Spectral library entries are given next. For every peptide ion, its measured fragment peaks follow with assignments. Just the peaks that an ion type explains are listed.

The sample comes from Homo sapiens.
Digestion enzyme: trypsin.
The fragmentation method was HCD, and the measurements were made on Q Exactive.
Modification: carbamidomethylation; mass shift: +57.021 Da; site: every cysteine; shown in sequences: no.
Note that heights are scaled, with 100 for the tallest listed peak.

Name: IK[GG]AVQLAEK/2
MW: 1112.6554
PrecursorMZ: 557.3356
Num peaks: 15
101.0717 18 imm. Q
102.0557 22 imm. E
129.1028 100 y1-H2O
130.0869 42 y1-NH3
147.1132 73 y1
258.1450 25 y2-H2O
299.1726 29 internal-AVQ
347.1936 25 y3
356.2297 16 b2
413.2516 15 internal-K[GG]AV
460.2774 18 y4
500.7931 41 y8^2
687.4053 18 y6
758.4427 99 y7
1000.5837 19 y8
Confidence in the match: 0.99